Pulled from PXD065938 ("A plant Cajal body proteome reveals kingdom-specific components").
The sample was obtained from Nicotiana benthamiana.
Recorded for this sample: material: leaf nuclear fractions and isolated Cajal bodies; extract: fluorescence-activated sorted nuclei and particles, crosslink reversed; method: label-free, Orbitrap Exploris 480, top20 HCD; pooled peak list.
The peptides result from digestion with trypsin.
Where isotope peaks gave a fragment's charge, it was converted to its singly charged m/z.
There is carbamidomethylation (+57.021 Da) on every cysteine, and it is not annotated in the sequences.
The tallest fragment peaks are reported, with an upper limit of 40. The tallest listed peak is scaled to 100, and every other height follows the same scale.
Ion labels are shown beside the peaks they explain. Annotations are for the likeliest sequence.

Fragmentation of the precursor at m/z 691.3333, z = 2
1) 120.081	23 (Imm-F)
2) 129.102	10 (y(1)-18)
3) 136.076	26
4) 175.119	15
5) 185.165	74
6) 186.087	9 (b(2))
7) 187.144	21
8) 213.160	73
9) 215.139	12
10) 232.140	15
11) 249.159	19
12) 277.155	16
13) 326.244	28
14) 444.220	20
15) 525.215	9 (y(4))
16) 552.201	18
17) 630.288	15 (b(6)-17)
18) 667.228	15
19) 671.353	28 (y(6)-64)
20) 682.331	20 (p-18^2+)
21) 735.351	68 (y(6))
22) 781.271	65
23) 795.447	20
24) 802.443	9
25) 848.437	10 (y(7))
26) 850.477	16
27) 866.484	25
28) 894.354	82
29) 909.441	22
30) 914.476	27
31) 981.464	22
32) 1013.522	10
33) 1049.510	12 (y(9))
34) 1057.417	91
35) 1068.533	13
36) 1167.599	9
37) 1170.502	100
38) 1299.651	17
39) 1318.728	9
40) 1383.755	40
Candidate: QGFSNLPICM[Oxidation]AK, 0.90
Elemental formula: C59H96N16O18S2
Calculated monoisotopic mass: 1380.6530 Da
Mass error: -0.7 ppm
Backbone bonds with an ion: 5 of 11
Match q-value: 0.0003